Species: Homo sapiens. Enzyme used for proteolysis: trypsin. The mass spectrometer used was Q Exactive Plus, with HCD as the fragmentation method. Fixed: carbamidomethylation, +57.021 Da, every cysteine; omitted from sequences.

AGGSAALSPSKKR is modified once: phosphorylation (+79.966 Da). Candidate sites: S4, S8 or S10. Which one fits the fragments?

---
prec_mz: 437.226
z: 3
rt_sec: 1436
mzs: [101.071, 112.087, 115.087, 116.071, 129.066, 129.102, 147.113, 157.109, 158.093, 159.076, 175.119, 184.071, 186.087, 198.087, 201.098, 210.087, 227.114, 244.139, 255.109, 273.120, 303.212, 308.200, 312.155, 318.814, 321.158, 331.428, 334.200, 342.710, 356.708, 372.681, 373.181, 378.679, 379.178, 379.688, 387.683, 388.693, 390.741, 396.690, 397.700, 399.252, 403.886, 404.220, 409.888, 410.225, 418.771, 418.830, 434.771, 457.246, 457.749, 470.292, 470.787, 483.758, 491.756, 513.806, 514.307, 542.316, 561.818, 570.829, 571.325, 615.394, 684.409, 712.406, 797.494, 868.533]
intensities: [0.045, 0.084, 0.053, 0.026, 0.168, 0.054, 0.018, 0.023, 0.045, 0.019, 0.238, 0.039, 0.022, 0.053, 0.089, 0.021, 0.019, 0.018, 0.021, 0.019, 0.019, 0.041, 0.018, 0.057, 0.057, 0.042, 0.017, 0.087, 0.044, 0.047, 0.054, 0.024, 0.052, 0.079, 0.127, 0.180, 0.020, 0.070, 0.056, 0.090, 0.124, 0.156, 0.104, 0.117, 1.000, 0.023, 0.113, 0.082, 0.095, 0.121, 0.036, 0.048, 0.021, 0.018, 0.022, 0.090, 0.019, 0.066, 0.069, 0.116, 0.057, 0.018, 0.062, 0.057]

Site assignment: S8 (AGGSAALS[Phospho]PSKKR). y5^2+ at 308.200 and y5 at 615.394: consistent with S8, not with S10. The signal assigned to b4 at 273.120 and y8^2+ at 483.758 is compatible with S8 and not with S4.

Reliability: 99%
Ions assigned: 101.071 [a2]; 112.087 [imm R-17]; 129.066 [b2]; 157.109 [y1-18]; 158.093 [a3]; 175.119 [y1]; 186.087 [b3]; 255.109 [b4-18]; 273.120 [b4]; 303.212 [y2]; 308.200 [y5^2+]; 342.710 [y6-98^2+]; 399.252 [y7-98^2+]; 434.771 [y8-98^2+]; 470.292 [y9-98^2+]; 483.758 [y8^2+]; 513.806 [y10-98^2+]; 514.307 [y10-98^2+ isotope]; 542.316 [y11-98^2+]; 570.829 [y12-98^2+]; 571.325 [y12-98^2+ isotope]; 615.394 [y5]; 684.409 [y6-98]; 797.494 [y7-98]; 868.533 [y8-98]